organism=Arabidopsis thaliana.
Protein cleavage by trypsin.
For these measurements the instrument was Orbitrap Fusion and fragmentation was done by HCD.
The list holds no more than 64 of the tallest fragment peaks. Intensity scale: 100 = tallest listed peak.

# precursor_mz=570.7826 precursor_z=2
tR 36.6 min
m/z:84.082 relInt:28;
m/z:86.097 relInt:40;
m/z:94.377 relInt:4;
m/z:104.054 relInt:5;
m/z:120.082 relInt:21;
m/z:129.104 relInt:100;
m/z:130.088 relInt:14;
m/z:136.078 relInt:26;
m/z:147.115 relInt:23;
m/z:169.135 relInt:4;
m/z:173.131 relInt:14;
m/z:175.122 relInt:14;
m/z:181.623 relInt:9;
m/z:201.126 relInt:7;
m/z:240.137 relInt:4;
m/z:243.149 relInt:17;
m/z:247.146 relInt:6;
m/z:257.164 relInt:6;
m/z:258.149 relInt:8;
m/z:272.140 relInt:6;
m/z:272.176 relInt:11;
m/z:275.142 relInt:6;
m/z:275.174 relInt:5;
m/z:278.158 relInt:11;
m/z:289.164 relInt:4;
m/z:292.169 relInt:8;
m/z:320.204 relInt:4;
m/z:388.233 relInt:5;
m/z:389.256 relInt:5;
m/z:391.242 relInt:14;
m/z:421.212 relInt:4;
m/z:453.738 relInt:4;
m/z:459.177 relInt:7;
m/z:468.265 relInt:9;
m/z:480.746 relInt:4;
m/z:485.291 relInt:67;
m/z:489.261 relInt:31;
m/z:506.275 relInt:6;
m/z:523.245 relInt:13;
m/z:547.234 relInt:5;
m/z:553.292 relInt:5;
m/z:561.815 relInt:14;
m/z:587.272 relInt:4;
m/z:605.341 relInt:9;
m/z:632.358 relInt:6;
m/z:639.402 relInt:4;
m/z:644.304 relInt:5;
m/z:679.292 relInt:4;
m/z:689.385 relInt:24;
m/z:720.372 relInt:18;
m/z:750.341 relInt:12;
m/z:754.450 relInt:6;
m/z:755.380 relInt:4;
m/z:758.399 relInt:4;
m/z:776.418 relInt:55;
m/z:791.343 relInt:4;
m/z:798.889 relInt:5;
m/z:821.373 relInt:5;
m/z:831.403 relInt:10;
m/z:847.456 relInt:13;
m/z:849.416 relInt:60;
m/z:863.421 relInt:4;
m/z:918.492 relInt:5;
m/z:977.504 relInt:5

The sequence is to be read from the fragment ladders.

The 2+ precursor at m/z 570.7826 corresponds to a neutral mass of 1139.551 Da.

y ladder as read from the C-terminus, with water plus a proton (19.018) as the base:
y1 147.115: +128.097 = K
y2 278.158: +131.043 = M
y3 391.242: +113.084 = L/I
y4 506.275: +115.033 = D
y5 605.341: +99.066 = V
y6 720.372: +115.031 = D
y7 849.416: +129.044 = E
y8 977.504: +128.088 = K
From the final y ion to the full peptide (MH+): 163.05 = Y

b ions read from the N-terminal end; the starting point is a proton (1.007):
b2 292.169: +291.162 = a gap, perhaps K + Y
b3 421.212: +129.043 = E
b? 750.341: +329.129 = a gap (residues unknown)
b? 863.421: +113.080 = L/I
Delta (MH+ - H2O - last b): 259.13 = a gap, perhaps C + R, or K + M

For the matched peptide, YKEDVDLMK, the calculated mass is 1139.553 Da. Note that the steps do not separate L from I.

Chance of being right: 99%
Assignments: 84.082 is immonium K-NH3; 86.097 is immonium L/I; 104.054 is immonium M; 129.104 is y1-H2O; 130.088 is y1-NH3; 136.078 is immonium Y; 147.115 is y1; 275.142 is b2-NH3; 278.158 is y2; 292.169 is b2; 391.242 is y3; 421.212 is b3; 459.177 is int EDVD; 480.746 is y8-NH3++; 489.261 is y8++; 506.275 is y4; 605.341 is y5; 720.372 is y6; 750.341 is b6; 831.403 is y7-H2O; 849.416 is y7; 863.421 is b7; 977.504 is y8